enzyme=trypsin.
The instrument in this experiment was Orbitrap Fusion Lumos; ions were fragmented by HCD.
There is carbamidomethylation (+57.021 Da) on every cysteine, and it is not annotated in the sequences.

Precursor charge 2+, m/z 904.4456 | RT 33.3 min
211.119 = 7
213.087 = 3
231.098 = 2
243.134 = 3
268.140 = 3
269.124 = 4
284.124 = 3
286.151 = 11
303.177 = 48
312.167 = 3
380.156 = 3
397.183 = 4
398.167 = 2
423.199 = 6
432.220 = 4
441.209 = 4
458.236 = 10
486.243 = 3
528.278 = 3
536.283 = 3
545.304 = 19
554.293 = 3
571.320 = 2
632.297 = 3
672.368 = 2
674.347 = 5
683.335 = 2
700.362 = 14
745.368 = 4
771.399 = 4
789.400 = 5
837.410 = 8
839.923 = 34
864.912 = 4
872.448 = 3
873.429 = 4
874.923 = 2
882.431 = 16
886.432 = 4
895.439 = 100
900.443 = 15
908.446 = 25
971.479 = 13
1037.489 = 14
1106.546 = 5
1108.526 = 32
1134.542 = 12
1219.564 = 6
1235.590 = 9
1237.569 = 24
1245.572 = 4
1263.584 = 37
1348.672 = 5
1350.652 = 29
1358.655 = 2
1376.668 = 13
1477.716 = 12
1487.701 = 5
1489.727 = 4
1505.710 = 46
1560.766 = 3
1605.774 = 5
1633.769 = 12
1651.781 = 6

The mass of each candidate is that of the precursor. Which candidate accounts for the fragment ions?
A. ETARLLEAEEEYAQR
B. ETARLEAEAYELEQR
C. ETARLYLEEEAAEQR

B - ETARLEAEAYELEQR.

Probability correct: 0.99
Peak labels: 303.18 y2+ | 432.22 y3+ | 545.30 y4+ | 674.35 y5+ | 837.41 y6+ | 908.45 y7+ | 1037.49 y8+ | 1108.53 y9+ | 1237.57 y10+ | 1350.65 y11+ | 789.40 y13++ | 839.92 y14++ | 231.10 b2+ | 458.24 b4+ | 571.32 b5+ | 700.36 b6+ | 771.40 b7+ | 900.44 b8+ | 971.48 b9+ | 486.24 b9++ | 1134.54 b10+ | 1263.58 b11+ | 632.30 b11++ | 1376.67 b12+ | 1505.71 b13+ | 1633.77 b14+ | 286.15 y2-NH3+ | 528.28 y4-NH3+ | 1219.56 y10-H2O+ | 1489.73 y12-NH3+ | 745.37 y12-NH3++ | 1560.77 y13-NH3+ | 213.09 b2-H2O+ | 284.12 b3-H2O+ | 441.21 b4-NH3+ | 554.29 b5-NH3+ | 683.34 b6-NH3+ | 882.43 b8-H2O+ | 1245.57 b11-H2O+ | 1358.66 b12-H2O+ | 1487.70 b13-H2O+ | 672.37 a6+ | 872.45 a8+ | 1106.55 a10+ | 1235.59 a11+ | 1348.67 a12+ | 1477.72 a13+ | 1605.77 a14+ | 895.44 p-H2O++ | 243.13 internal LE